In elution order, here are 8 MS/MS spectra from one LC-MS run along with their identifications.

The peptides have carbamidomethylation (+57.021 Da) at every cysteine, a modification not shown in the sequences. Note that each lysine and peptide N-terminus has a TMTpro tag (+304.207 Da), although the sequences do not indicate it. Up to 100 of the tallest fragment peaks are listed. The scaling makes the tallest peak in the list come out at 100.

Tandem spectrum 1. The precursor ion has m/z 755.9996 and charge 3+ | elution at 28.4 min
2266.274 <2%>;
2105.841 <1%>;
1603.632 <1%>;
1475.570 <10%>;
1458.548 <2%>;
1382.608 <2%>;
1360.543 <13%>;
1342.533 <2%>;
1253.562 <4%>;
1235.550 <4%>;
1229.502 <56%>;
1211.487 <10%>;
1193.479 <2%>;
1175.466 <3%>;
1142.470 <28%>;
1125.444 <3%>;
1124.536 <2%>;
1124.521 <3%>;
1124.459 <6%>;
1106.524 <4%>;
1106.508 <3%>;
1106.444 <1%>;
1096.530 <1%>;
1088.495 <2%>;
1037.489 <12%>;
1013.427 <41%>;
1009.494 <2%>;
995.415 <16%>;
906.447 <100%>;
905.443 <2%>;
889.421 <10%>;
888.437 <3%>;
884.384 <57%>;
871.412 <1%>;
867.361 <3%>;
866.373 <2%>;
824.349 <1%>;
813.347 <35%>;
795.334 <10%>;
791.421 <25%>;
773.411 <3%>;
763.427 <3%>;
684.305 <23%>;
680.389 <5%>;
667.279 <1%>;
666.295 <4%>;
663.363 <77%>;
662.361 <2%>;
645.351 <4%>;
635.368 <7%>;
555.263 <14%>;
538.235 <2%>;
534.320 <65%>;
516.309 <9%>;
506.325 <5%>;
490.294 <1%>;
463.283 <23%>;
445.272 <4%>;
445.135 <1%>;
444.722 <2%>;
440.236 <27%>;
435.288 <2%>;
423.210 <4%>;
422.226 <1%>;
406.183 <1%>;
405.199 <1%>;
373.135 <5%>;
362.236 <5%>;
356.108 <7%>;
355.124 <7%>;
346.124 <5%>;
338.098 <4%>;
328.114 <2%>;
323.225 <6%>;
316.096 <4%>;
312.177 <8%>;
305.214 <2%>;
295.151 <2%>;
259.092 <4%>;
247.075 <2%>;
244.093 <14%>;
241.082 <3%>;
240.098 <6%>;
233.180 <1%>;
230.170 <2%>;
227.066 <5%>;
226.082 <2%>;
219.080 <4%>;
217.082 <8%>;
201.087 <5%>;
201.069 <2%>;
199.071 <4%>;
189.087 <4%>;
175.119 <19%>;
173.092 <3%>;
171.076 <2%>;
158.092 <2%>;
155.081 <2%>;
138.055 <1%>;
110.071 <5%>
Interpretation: GTAEQDMSEEAEEDQHR [0.99]
Theoretical neutral mass: 2264.9776 Da; Intensity explained: 92%; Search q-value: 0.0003; From protein: Erythrocyte membrane protein band 4.1-like 2 (Epb41l2, A0A0G2K162)
Assigned peaks: imm H at 110.071; int(TA-H2O) at 155.081; y1-NH3 at 158.092; int(TA) at 173.092; y1 at 175.119; int(SE-CO) at 189.087; int(SE-H2O) at 199.071; int(MS-H2O) at 201.069; int(AE) at 201.087; int(SE) at 217.082; int(MS) at 219.080; int(EE-H2O) at 241.082; int(QD) at 244.093; int(DM) at 247.075; int(EE) at 259.092; y2-NH3 at 295.151; cleaved tag at 305.214; y2 at 312.177; int(SEE-H2O) at 328.114; int(SEE) at 346.124; int(EQD-H2O) at 355.124; b1 at 362.236; int(EQD) at 373.135; y3-H2O at 422.226; y3-NH3 at 423.210; a2 at 435.288; y3 at 440.236; b2-H2O at 445.272; b2 at 463.283; a3 at 506.325; b3-H2O at 516.309; b3 at 534.320; y4-NH3 at 538.235; y4 at 555.263; a4 at 635.368; b4-H2O at 645.351; b4 at 663.363; y5-H2O at 666.295; y5-NH3 at 667.279; y5 at 684.305; a5 at 763.427; b5-H2O at 773.411; b5 at 791.421; y6-H2O at 795.334; y6 at 813.347; y7-H2O at 866.373; y7-NH3 at 867.361; y7 at 884.384; b6-H2O at 888.437; b6-NH3 at 889.421; b6 at 906.447; y8-H2O at 995.415; a7 at 1009.494; y8 at 1013.427; b7 at 1037.489; a8 at 1096.530; b8-H2O at 1106.508; y9-H2O at 1124.459; b8 at 1124.521; y9-NH3 at 1125.444; y9 at 1142.470; y10-H2O at 1211.487; y10 at 1229.502; b9-H2O at 1235.550; b9 at 1253.562; y11-H2O at 1342.533; y11 at 1360.543; b10 at 1382.608; y12-NH3 at 1458.548; y12 at 1475.570; y13 at 1603.632

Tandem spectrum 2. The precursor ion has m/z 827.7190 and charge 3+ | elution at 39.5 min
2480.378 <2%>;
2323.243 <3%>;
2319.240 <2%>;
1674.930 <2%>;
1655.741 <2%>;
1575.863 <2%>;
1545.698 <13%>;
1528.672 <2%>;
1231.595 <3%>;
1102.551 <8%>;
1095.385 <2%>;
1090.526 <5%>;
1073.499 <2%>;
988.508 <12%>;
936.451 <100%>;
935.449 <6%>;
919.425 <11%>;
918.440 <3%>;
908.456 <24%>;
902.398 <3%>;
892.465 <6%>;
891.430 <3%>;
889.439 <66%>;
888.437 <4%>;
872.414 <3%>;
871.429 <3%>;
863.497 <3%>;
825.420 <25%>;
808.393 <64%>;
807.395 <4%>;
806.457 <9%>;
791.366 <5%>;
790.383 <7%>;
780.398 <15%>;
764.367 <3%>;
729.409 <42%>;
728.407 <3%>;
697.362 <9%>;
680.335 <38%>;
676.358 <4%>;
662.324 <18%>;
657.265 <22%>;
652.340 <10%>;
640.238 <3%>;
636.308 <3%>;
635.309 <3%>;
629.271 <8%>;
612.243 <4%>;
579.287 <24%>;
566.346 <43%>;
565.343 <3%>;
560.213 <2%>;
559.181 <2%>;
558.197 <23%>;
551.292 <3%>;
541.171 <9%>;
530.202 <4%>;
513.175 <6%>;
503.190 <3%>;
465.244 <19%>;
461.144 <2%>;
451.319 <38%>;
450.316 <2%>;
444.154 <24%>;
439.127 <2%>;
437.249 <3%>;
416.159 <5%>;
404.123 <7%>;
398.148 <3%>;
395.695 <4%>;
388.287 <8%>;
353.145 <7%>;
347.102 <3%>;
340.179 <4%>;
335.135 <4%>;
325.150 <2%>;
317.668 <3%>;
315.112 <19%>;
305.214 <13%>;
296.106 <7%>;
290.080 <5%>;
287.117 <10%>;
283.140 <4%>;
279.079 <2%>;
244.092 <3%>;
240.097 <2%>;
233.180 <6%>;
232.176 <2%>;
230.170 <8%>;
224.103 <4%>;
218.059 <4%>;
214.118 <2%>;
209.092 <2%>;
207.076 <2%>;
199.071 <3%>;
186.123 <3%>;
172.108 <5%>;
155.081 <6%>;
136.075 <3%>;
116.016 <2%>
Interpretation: CNTQQPGCENVCYDK [0.99]
Theoretical neutral mass: 2480.1380 Da; Intensity explained: 75%; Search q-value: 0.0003; From protein: Gap junction alpha-1 protein (Gja1, P08050)
Assigned peaks: imm Y at 136.075; int(PG) at 155.081; int(NV-CO) at 186.123; int(NV) at 214.118; int(GC) at 218.059; int(EN) at 244.092; int(QPG) at 283.140; int(CE) at 290.080; cleaved tag at 305.214; int(PGC) at 315.112; int(GCE) at 347.102; int(CEN) at 404.123; a1 at 437.249; int(CYD) at 439.127; int(PGCE) at 444.154; y1 at 451.319; int(GCEN) at 461.144; b1 at 465.244; int(CENV) at 503.190; a2 at 551.292; int(PGCEN) at 558.197; y2 at 566.346; b2 at 579.287; a3 at 652.340; int(PGCENV) at 657.265; b3-H2O at 662.324; b3 at 680.335; y3 at 729.409; a4 at 780.398; b4-H2O at 790.383; b4-NH3 at 791.366; b4 at 808.393; y4-H2O at 871.429; y4-NH3 at 872.414; y4 at 889.439; a5 at 908.456; b5-H2O at 918.440; b5-NH3 at 919.425; b5 at 936.451; y5 at 988.508; b7-NH3 at 1073.499; b7 at 1090.526; y6 at 1102.551; y7 at 1231.595; y10-NH3 at 1528.672; y10 at 1545.698; y11-H2O at 1655.741

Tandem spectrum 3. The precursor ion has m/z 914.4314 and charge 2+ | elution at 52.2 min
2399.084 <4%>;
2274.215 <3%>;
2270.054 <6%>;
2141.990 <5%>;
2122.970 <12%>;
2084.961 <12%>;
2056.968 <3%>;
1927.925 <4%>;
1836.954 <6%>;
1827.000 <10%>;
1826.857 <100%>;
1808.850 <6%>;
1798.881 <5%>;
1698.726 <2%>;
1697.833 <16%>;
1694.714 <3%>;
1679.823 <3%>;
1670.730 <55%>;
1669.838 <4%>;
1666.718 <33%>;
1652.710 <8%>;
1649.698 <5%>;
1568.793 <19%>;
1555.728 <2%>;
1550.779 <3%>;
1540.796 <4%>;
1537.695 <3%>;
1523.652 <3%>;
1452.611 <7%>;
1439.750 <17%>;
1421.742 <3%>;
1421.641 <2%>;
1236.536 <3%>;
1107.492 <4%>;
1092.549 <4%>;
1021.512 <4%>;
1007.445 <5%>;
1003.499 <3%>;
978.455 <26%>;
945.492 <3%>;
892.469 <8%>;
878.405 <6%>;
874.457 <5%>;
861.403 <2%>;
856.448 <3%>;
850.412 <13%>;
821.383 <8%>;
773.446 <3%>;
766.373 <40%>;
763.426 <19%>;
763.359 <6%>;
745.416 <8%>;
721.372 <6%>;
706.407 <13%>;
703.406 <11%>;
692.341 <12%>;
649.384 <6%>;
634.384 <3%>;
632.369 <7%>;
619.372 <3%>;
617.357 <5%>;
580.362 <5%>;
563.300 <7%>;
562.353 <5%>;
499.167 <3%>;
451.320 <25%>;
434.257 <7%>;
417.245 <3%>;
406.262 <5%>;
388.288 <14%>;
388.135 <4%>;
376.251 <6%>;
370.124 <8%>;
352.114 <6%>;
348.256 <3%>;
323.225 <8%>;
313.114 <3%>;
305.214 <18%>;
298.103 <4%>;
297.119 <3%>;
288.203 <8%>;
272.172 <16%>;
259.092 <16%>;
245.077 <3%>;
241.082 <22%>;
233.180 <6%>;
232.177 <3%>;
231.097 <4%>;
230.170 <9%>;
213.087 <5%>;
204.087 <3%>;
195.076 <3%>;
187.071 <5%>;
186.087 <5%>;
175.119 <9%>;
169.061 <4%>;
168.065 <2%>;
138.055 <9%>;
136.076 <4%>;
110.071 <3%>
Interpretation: ASEEEPDYGEELR [0.99]
Theoretical neutral mass: 1826.8495 Da; Intensity explained: 17%; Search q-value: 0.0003; From protein: Secretogranin-1 (Chgb, O35314)
Assigned peaks: imm Y at 136.076; y1 at 175.119; y2 at 288.203; cleaved tag at 305.214; a1 at 348.256; b1 at 376.251; y3 at 417.245; b4 at 721.372; y6 at 766.373; b5 at 850.412; y8 at 978.455; y9 at 1107.492; y10 at 1236.536; y12 at 1452.611

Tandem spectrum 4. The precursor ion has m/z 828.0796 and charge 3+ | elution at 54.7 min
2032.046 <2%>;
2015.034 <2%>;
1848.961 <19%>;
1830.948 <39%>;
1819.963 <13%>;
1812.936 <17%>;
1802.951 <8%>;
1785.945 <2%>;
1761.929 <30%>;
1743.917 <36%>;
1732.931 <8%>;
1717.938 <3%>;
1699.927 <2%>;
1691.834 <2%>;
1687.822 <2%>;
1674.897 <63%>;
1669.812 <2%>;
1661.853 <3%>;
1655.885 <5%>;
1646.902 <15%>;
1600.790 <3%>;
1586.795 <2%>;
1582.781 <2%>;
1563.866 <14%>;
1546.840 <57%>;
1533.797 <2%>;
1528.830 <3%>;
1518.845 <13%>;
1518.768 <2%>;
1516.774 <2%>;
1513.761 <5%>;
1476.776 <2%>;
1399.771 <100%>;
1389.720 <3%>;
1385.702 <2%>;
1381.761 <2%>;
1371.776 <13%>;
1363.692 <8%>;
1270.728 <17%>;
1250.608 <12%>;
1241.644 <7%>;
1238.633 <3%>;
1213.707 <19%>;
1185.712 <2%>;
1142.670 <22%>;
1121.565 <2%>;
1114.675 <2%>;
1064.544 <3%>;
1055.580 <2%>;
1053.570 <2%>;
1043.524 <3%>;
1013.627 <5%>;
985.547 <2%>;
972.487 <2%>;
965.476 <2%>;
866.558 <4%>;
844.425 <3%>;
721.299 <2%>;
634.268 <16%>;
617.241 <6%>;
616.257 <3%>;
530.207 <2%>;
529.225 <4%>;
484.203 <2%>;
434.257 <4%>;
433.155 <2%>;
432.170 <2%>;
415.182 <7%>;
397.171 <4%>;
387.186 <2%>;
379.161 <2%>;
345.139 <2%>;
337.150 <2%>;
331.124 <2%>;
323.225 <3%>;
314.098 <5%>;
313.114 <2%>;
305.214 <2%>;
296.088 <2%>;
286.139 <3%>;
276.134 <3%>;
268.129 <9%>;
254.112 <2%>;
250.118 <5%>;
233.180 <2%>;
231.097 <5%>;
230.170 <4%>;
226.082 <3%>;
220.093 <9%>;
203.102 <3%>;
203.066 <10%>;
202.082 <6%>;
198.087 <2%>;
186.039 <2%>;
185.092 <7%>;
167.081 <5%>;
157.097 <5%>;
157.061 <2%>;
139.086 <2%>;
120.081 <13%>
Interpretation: EKFEAGEFQSSPSTENS [0.99]
Theoretical neutral mass: 2481.2157 Da; Intensity explained: 74%; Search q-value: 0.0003; From protein: Cytochrome c oxidase assembly factor 6 (Coa6, A0ABK0LE58)
Assigned peaks: imm F at 120.081; int(SP-CO) at 157.097; int(SP-H2O) at 167.081; int(SP) at 185.092; y2-H2O at 202.082; y2-NH3 at 203.066; int(TE-CO) at 203.102; y2 at 220.093; int(TE) at 231.097; int(PST-H2O) at 268.129; int(FQ) at 276.134; int(PST) at 286.139; cleaved tag at 305.214; y3-H2O at 331.124; int(TEN) at 345.139; int(PSTE) at 415.182; y4-H2O at 432.170; y4-NH3 at 433.155; b1 at 434.257; int(PSTEN) at 529.225; y6-H2O at 616.257; y6-NH3 at 617.241; y6 at 634.268; y7 at 721.299; b2 at 866.558; b3 at 1013.627; a4 at 1114.675; b4 at 1142.670; a5 at 1185.712; b5 at 1213.707; b6 at 1270.728; a7 at 1371.776; b7-H2O at 1381.761; b7 at 1399.771; a8 at 1518.845; b8-H2O at 1528.830; b8 at 1546.840; a9 at 1646.902; b9 at 1674.897; b10-H2O at 1743.917; b10 at 1761.929; b11-H2O at 1830.948; b11 at 1848.961; b13-H2O at 2015.034

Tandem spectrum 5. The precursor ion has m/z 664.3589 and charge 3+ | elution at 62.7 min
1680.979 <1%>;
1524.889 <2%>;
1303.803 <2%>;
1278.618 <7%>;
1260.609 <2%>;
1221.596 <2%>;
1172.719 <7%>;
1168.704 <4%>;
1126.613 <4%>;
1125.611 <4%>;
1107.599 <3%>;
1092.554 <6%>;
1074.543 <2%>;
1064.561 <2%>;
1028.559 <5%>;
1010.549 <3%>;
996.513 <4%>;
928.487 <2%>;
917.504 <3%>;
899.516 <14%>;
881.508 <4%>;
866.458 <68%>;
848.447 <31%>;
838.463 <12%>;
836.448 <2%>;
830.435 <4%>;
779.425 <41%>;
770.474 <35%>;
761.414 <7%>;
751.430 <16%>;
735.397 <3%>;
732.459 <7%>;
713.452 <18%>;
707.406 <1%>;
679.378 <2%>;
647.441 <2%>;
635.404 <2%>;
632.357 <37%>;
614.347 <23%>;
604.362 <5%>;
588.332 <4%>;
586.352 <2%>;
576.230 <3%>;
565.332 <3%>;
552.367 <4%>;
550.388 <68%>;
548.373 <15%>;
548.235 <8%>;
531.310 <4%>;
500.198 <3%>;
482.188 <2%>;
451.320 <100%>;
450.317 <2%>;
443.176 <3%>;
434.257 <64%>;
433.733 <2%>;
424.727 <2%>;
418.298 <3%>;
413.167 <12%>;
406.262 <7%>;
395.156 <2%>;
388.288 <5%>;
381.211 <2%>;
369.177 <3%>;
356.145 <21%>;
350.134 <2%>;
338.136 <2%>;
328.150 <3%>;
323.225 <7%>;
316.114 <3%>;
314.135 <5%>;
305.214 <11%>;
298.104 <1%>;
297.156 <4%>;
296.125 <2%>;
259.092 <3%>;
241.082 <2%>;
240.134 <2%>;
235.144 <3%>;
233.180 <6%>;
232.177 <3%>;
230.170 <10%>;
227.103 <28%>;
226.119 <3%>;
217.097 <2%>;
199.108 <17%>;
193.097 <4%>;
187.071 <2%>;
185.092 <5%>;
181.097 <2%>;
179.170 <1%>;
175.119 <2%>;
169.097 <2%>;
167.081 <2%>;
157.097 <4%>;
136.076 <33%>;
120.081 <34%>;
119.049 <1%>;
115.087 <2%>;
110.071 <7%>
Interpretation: EPTFSPEEGYVK [0.99]
Theoretical neutral mass: 1990.0545 Da; Intensity explained: 82%; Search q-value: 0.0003; From protein: Echinoderm microtubule-associated protein-like 1 (Eml1, Q4V8C3)
Assigned peaks: imm F at 120.081; imm Y at 136.076; int(SP-CO) at 157.097; int(SP-H2O) at 167.081; int(PT-H2O) at 181.097; int(SP) at 185.092; int(EG) at 187.071; int(PT) at 199.108; int(PE) at 227.103; int(EE-H2O) at 241.082; int(EE) at 259.092; int(SPE-H2O) at 296.125; int(EEG-H2O) at 298.104; cleaved tag at 305.214; int(SPE) at 314.135; int(EEG) at 316.114; int(PEE-H2O) at 338.136; int(EGY) at 350.134; int(PEE) at 356.145; a1 at 406.262; int(PEEG) at 413.167; b1 at 434.257; int(SPEE) at 443.176; y1 at 451.320; b2 at 531.310; y2 at 550.388; int(PEEGY) at 576.230; a3 at 604.362; b3-H2O at 614.347; b3 at 632.357; y3 at 713.452; a4 at 751.430; b4-H2O at 761.414; y4 at 770.474; b4 at 779.425; a5 at 838.463; b5-H2O at 848.447; b5 at 866.458; y5-H2O at 881.508; y5 at 899.516; y6-H2O at 1010.549; y6 at 1028.559; a7 at 1064.561; b7-H2O at 1074.543; b7 at 1092.554; y7-H2O at 1107.599; y7 at 1125.611; y7 iso1 at 1126.613; b8 at 1221.596; b9-H2O at 1260.609; b9 at 1278.618

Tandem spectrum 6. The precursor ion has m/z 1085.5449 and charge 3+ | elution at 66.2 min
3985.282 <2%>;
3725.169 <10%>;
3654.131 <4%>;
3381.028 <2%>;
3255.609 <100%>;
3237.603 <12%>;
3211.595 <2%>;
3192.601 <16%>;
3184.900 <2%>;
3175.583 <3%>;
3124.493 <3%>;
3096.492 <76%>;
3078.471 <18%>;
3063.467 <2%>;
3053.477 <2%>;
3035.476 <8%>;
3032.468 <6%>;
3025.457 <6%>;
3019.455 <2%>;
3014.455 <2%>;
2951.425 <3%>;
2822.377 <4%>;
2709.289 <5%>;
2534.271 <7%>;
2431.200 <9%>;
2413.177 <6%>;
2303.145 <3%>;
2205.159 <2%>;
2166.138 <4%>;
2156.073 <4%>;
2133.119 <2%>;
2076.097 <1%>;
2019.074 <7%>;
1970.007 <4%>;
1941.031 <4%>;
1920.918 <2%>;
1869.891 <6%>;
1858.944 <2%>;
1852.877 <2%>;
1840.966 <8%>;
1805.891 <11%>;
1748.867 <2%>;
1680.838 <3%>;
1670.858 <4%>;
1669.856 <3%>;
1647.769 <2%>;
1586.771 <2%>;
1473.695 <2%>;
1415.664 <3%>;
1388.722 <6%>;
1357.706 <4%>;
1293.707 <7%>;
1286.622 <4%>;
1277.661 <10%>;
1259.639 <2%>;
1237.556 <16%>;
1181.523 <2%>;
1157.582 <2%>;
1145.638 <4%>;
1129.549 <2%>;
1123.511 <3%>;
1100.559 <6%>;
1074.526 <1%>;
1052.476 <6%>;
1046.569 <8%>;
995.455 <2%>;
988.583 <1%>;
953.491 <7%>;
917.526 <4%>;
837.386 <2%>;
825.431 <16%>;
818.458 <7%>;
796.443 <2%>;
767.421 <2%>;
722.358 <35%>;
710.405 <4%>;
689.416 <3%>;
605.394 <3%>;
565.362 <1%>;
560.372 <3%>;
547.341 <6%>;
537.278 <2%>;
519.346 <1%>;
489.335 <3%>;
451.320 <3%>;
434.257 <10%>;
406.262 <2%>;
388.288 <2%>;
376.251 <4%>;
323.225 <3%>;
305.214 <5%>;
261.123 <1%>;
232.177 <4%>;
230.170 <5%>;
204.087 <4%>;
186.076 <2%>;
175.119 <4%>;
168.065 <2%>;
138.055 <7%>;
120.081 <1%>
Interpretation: EIYDQFGEEGLKGGAGGTDGQGGTFR [0.99]
Theoretical neutral mass: 3253.6137 Da; Intensity explained: 24%; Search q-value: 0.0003; From protein: DnaJ (Hsp40) homolog, subfamily B, member 4 (Dnajb4, A0A9K3Y755)
Assigned peaks: imm F at 120.081; y1 at 175.119; cleaved tag at 305.214; a1 at 406.262; b1 at 434.257; a2 at 519.346; y5 at 537.278; b2 at 547.341; b3 at 710.405; y7 at 722.358; b4 at 825.431; y8 at 837.386; b5 at 953.491; y10 at 995.455; y11 at 1052.476; b6 at 1100.559; y12 at 1123.511; b7 at 1157.582; y14 at 1237.556; b8 at 1286.622; b9 at 1415.664; y15 at 1669.856; y15 iso1 at 1670.858; y22-NH3 at 2413.177; b25-NH3 at 3063.467

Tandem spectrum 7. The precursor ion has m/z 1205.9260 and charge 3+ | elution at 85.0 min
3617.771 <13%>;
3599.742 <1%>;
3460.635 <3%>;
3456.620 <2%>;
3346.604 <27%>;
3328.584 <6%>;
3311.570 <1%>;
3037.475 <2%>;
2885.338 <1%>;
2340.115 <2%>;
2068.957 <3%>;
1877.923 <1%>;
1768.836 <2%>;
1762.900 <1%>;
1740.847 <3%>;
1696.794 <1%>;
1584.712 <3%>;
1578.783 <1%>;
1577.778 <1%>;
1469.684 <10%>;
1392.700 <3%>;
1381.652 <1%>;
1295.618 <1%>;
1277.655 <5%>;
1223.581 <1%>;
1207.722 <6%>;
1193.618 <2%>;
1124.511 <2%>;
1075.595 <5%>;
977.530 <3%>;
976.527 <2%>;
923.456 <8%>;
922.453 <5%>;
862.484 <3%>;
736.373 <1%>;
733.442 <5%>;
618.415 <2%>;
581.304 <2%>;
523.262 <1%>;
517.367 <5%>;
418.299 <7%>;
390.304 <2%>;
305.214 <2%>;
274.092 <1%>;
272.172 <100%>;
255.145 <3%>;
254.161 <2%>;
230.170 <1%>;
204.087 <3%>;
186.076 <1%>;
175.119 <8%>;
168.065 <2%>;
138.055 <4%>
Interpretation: LVTDENVSDNWAIDSSAVSDWNVGRPPDPR [0.90]
Theoretical neutral mass: 3614.7562 Da; Intensity explained: 55%; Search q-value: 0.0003; From protein: Low molecular weight phosphotyrosine protein phosphatase (Acp1, A0ABK0L3H8)
Assigned peaks: y1 at 175.119; y2-H2O at 254.161; y2-NH3 at 255.145; y2 at 272.172; cleaved tag at 305.214; a1 at 390.304; b1 at 418.299; b2 at 517.367; y5 at 581.304; b3 at 618.415; b4 at 733.442; b5 at 862.484; b6 at 976.527; b7 at 1075.595; y10 at 1193.618; b9 at 1277.655; b11 at 1577.778; b11 iso1 at 1578.783

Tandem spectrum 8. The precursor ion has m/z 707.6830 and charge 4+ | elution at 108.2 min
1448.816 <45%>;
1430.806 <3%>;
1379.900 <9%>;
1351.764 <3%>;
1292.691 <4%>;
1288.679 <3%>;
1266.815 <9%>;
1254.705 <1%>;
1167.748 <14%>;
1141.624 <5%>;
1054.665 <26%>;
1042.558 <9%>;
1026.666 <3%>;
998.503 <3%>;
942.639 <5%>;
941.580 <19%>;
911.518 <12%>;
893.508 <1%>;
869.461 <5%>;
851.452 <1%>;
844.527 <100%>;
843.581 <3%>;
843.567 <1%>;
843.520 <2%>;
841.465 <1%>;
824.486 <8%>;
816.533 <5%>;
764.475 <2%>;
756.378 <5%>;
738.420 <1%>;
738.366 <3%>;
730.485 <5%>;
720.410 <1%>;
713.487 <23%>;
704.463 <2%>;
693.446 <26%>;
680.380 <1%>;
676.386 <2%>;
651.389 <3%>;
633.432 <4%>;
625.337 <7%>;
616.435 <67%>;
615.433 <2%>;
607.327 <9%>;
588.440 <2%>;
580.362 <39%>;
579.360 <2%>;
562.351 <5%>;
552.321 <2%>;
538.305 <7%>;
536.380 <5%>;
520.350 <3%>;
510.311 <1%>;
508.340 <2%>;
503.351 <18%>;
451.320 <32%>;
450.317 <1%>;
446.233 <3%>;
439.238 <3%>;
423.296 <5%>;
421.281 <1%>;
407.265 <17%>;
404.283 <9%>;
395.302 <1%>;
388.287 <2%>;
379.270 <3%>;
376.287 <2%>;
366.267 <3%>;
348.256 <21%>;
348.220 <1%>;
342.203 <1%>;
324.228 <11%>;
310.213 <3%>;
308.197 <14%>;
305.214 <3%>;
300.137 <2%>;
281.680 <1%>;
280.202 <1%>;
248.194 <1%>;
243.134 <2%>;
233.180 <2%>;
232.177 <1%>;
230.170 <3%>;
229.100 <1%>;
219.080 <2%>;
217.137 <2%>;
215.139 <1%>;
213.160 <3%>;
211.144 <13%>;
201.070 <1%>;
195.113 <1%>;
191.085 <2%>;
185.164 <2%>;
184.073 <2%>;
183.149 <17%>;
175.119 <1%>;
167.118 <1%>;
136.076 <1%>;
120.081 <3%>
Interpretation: VVLPMPILVLPPIVMSMLEK [0.99]
Theoretical neutral mass: 2826.7050 Da; Intensity explained: 84%; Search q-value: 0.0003; From protein: Sideroflexin-5 (Sfxn5, Q8CFD0)
Assigned peaks: int(PP-CO) at 167.118; int(LP-CO) at 183.149; int(VL-CO) at 185.164; int(MS-CO) at 191.085; int(PP) at 195.113; int(MS-H2O) at 201.070; int(LP) at 211.144; int(VL) at 213.160; int(LE-CO) at 215.139; int(MS) at 219.080; int(PM) at 229.100; int(LE) at 243.134; y2-H2O(2+) at 281.680; cleaved tag at 305.214; int(LPP) at 308.197; int(VLP) at 310.213; int(PIL) at 324.228; a1 at 376.287; b1 at 404.283; int(VLPP) at 407.265; int(LPPI) at 421.281; int(PILV) at 423.296; int(LPMP) at 439.238; y1 at 451.320; b2 at 503.351; int(PILVL) at 536.380; int(PPIVM) at 538.305; int(PMPIL) at 552.321; y2-H2O at 562.351; y2 at 580.362; a3 at 588.440; b3 at 616.435; int(PPIVMS) at 625.337; int(PILVLP) at 633.432; int(PMPILV) at 651.389; y9(2+) at 676.386; y3 at 693.446; b4 at 713.487; a5 at 816.533; y4 at 824.486; b5 at 844.527; y5-H2O at 893.508; y5 at 911.518; b6 at 941.580; a7 at 1026.666; y6 at 1042.558; b7 at 1054.665; y7 at 1141.624; b8 at 1167.748; y8 at 1254.705; b9 at 1266.815; y9 at 1351.764; b10 at 1379.900; y10-H2O at 1430.806; y10 at 1448.816

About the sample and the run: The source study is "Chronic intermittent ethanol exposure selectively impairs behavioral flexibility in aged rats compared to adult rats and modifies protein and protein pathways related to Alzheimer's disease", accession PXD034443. The sample was sourced from Rattus norvegicus. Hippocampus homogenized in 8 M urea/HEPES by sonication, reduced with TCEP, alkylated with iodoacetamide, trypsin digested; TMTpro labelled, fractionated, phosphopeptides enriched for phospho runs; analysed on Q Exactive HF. Experimental condition: material: hippocampus; time: aged (70 weeks old at start); tmt mix: ethanol gavage and water gavage rats; fraction: 18. Protease: trypsin. For these measurements the instrument was Q Exactive HF.